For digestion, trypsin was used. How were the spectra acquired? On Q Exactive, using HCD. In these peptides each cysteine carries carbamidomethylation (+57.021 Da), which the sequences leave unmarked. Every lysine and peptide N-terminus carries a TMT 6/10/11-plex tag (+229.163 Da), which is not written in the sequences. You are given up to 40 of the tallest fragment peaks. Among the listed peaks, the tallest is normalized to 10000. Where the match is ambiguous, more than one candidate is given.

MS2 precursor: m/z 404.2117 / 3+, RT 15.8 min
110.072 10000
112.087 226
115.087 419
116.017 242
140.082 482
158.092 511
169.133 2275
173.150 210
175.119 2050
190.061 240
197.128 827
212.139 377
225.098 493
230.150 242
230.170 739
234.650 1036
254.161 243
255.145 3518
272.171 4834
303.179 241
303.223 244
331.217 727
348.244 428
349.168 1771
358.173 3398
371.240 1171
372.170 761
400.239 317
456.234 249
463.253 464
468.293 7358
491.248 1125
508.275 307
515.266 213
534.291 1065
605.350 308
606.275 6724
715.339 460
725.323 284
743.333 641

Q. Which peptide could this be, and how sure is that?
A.
1. TCDHPVPR - very high, 99%

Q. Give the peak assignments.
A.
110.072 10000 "immonium H"
112.087 226 "immonium R-17"
115.087 419 "unassigned"
116.017 242 "unassigned"
140.082 482 "unassigned"
158.092 511 "y1-17"
169.133 2275 "int. PV-28"
173.150 210 "unassigned"
175.119 2050 "y1"
190.061 240 "unassigned"
197.128 827 "int. PV"
212.139 377 "unassigned"
225.098 493 "unassigned"
230.150 242 "unassigned"
230.170 739 "tag ion"
234.650 1036 "y4^2"
254.161 243 "y2-18"
255.145 3518 "y2-17"
272.171 4834 "y2"
303.179 241 "y5^2"
303.223 244 "a1"
331.217 727 "b1"
348.244 428 "unassigned"
349.168 1771 "unassigned"
358.173 3398 "unassigned"
371.240 1171 "y3"
372.170 761 "b4^2"
400.239 317 "unassigned"
456.234 249 "unassigned"
463.253 464 "a2"
468.293 7358 "y4"
491.248 1125 "b2"
508.275 307 "unassigned"
515.266 213 "unassigned"
534.291 1065 "unassigned"
605.350 308 "y5"
606.275 6724 "b3"
715.339 460 "a4"
725.323 284 "b4-18"
743.333 641 "b4"

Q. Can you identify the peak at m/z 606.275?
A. For m/z 606.275, the assignment is b3: the first 3 residues (TCD), charge 1+.

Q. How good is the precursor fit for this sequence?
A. Theory gives m/z 404.2115; the error is then +0.4 ppm.

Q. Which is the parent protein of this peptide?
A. Complement factor properdin (Cfp, A0ABZ3NNK5), residues 307 to 314.

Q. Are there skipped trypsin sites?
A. There are none.